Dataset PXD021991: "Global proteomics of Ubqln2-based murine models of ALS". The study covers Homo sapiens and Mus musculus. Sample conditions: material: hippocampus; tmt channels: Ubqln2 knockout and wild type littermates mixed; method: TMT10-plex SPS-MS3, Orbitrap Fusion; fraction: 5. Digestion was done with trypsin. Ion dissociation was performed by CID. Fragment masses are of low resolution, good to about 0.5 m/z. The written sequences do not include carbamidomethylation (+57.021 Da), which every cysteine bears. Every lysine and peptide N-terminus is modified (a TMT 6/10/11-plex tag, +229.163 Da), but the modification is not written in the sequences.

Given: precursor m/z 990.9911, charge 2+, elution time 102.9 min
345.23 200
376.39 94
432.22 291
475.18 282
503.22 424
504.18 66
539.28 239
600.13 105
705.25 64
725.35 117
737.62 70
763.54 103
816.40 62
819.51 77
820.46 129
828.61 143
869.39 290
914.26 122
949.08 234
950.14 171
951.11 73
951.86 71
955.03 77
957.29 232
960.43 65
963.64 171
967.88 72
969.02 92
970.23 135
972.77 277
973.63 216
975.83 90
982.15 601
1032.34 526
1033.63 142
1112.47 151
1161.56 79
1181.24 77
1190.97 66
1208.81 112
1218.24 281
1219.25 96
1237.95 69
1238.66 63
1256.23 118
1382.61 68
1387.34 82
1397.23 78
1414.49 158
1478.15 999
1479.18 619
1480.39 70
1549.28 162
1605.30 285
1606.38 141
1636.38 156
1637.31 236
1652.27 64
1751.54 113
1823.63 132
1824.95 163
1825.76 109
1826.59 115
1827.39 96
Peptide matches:
1. DSAPYGEYGSWYK (0.99)
Modified residues: only the fixed ones
Formula: C87[13C]8H131N17[15N]2O27
Intensity explained: 34%
Bond coverage: 11 of 12
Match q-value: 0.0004
Precursor neutral mass: 1979.968 Da
Order not shown by the fragments: G9-S10
Peak labels: 345.23 = b1; 376.39 = y1; 432.22 = b2; 475.18 = a3; 503.22 = b3; 504.18 = b3 iso1; 539.28 = y2; 600.13 = b4; 725.35 = y3; 763.54 = b5; 820.46 = b6; 869.39 = y5; 982.15 = p-H2O^2+; 1032.34 = y6; 1112.47 = b8; 1161.56 = y7; 1238.66 = b10-H2O